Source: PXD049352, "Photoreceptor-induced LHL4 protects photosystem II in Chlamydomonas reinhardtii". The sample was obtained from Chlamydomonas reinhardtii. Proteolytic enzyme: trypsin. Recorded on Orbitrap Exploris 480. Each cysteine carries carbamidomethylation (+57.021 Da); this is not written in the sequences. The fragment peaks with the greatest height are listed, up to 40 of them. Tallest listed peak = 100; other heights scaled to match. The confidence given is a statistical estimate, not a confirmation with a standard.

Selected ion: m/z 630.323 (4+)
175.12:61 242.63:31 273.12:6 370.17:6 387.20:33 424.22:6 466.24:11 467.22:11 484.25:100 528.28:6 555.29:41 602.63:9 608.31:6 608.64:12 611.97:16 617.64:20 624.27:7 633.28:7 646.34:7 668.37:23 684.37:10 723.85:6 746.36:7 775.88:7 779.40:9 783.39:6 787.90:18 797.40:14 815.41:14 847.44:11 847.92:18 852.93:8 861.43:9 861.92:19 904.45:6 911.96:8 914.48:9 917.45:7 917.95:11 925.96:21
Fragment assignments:
175.12: y1 +R
387.20: y3 +PD
484.25: y4 +P
242.63: y4(2+)
555.29: y5 +A
668.37: y6 +L
633.28: y11(2+)
746.36: y13(2+) +IL
917.95: y16(2+) +MVL
528.28: b5
684.37: b7 +VG
815.41: b8 +M
914.48: b9 +V
787.90: b15(2+)
861.43: b16(2+) +F
925.96: b17(2+) +E
273.12: y2-NH3
370.17: y3-NH3
466.24: y4-H2O
467.22: y4-NH3
624.27: y11-H2O(2+)
917.45: b17-NH3(2+)
Sequence: KGDLNVGMVLILPEGFELAPPDR plus a calcium ion in place of two protons (+37.947 Da), site not determined
Match confidence: 0.90
Not ruled out: n/a
Taxon: Chlamydomonas reinhardtii